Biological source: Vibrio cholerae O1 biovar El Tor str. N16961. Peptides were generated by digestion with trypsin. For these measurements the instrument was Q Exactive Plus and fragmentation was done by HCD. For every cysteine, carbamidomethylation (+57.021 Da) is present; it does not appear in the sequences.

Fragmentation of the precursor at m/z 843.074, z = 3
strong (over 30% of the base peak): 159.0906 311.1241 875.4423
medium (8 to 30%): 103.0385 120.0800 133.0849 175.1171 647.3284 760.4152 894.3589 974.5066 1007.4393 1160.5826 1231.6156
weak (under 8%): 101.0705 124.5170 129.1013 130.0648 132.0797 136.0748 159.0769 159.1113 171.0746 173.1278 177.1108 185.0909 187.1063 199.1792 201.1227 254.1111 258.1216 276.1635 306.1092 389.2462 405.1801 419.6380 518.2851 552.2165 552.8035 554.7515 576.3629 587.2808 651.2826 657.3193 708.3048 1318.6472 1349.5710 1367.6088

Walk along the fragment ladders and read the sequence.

At charge 3+, a precursor m/z of 843.074 gives a neutral mass of 2526.200 Da.

Reading the y ions from the C-terminus, with water plus a proton (19.018) as the start:
y1 175.1171: +156.0993 = R
y2 276.1635: +101.0464 = T
y3 389.2462: +113.0827 = L/I
y4 518.2851: +129.0389 = E
y5 647.3284: +129.0433 = E
y6 760.4152: +113.0868 = L/I
y7 875.4423: +115.0271 = D
y8 974.5066: +99.0643 = V
y9 1160.5826: +186.0760 = W
y10 1231.6156: +71.0330 = A
y11 1318.6472: +87.0316 = S
Difference between MH+ and the last y ion: 1208.56 = residues left unassigned

b ions: N-terminus first, starting mass one proton (1.007):
b2 159.0769: +158.0696 = tentatively A + S, or G + T, order unknown
b3 306.1092: +147.0323 = M(+15.99)
b4 405.1801: +99.0709 = V
b5 552.2165: +147.0364 = M(+15.99)
b6 651.2826: +99.0661 = V
b7 708.3048: +57.0222 = G
b9 894.3589: +186.0541 = tentatively A + D, or E + G, order unknown
b10 1007.4393: +113.0804 = L/I
b? 1367.6088: +360.1695 = residues left unassigned

b 1007.4393 plus y 1318.6472 differs from the neutral mass plus two protons by 202.13 = residues left unassigned

These singly charged ions give only part of the sequence: {158.0696}M[Oxidation]VM[Oxidation]VG{186.0541}L{202.13}SAWVDLEELTR. Each L may be isoleucine.

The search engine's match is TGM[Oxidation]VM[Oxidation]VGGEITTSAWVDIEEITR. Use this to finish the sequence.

TG accounts for the 158.0696 gap (calc. 158.069).
GE accounts for the 186.0541 gap (calc. 186.064).
TT accounts for the 202.13 gap (calc. 202.095).
The peptide's calculated mass is 2526.198 Da.

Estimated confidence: near certain, 99%
Marked peaks:
m/z 875.4423: y7
m/z 159.0906: imm(W)
m/z 974.5066: y8
m/z 1160.5826: y9
m/z 760.4152: y6
m/z 647.3284: y5
m/z 894.3589: b9
m/z 1007.4393: b10
m/z 1231.6156: y10
m/z 175.1171: y1
m/z 651.2826: b6
m/z 518.2851: y4
m/z 552.2165: b5
m/z 1318.6472: y11
m/z 587.2808: b6-CH4SO
m/z 405.1801: b4
m/z 1367.6088: b14
m/z 389.2462: y3
m/z 708.3048: b7
m/z 1349.5710: b14-H2O
m/z 258.1216: int. AW
m/z 276.1635: y2
m/z 159.0769: b2
m/z 306.1092: b3